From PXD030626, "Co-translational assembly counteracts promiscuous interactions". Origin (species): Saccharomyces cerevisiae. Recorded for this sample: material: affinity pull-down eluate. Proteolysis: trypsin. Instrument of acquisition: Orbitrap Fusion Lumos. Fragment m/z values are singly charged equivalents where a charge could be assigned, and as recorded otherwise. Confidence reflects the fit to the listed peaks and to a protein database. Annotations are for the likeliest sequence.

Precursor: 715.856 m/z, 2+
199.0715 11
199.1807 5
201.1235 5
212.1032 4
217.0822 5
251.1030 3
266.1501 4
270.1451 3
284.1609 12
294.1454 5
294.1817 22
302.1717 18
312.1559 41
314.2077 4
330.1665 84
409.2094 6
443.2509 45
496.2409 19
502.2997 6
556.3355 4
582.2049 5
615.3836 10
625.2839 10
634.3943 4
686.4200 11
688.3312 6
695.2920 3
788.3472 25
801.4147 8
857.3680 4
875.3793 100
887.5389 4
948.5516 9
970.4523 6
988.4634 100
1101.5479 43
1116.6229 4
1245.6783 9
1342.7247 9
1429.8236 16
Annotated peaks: y2 +FK (294.1817); y3 +D (409.2094); y4 +S (496.2409); y5 +E (625.2839); y6 +Y (788.3472); y7 +S (875.3793); y8 +I (988.4634); y9 +L (1101.5479); b2 +(+42.01)-SS (217.0822); b3 +L (330.1665); b4 +L (443.2509); b5 +I (556.3355); y7-H2O (857.3680); y8-H2O (970.4523); b2-H2O (199.0715); b3-H2O (312.1559); a3 (302.1717); int. SL (201.1235); int. SY (251.1030); int. SLL (314.2077)
Ranking:
* (+42.01)-SSLLISYESDFK: almost certain
Elemental formula: C65H99N13O23
Share of listed intensity explained: 80%
Protein match: t-SNARE VTI1 (VTI1, Q04338)
Protein positions: 2-13
Species: Saccharomyces cerevisiae